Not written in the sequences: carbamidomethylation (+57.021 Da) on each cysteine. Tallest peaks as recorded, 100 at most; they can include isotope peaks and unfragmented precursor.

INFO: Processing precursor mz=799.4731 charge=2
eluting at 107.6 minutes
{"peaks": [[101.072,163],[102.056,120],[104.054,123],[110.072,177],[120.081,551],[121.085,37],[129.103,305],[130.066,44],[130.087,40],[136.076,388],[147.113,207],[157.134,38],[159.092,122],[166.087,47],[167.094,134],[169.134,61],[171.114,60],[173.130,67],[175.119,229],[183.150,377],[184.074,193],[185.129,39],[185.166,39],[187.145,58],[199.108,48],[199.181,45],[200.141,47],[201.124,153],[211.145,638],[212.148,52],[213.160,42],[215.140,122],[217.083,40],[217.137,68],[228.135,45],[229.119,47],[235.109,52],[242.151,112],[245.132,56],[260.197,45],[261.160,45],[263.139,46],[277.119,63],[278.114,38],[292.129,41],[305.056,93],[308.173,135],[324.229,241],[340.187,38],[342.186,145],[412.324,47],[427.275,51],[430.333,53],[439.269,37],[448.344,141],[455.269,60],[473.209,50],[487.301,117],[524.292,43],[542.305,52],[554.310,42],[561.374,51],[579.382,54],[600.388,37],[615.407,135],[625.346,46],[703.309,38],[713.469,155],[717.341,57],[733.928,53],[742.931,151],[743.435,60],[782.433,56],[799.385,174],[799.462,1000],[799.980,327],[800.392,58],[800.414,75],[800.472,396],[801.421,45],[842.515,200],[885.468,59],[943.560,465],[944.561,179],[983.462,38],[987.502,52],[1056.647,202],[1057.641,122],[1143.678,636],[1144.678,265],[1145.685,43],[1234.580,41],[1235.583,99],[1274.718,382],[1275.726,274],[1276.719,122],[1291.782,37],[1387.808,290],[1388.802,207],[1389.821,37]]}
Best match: LPLMSLTELLNVVR, probability 0.99
Elemental formula: C72H128N18O20S | Monoisotopic mass: 1596.9273 Da | Explained intensity: 50% | Protein's organism: Homo sapiens | Neutral mass: 1596.932 Da
Peaks accounted for:
211.145: b2
1143.678: y10
943.560: y8
1274.718: y11
183.150: a2
1387.808: y12
1275.726: y11 isotope
1144.678: y10 isotope
324.229: b3
175.119: y1
1388.802: y12 isotope
1056.647: y9
842.515: y7
944.561: y8 isotope
713.469: y6
201.124: int SL
742.931: y13^2
342.186: int PLM
104.054: Imm-M
1057.641: y9 isotope
1276.719: y11 2nd isotope
215.140: int LT
102.056: Imm-E
487.301: y4
217.137: int LM-CO
173.130: int SL-CO
455.269: b4
743.435: y13^2 isotope
187.145: int LT-CO
245.132: int LM
733.928: y13-H2O^2
542.305: b5
212.148: b2 isotope
427.275: a4
200.141: int LN-CO
228.135: int LN
1145.685: y10 2nd isotope
524.292: b5-H2O
600.388: y5

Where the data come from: Material from Homo sapiens was analysed. Sample details: material: bladder tissue; method: LC-MS/MS, Q Exactive HF. Enzyme used for proteolysis: trypsin. Spectra were acquired by HCD fragmentation.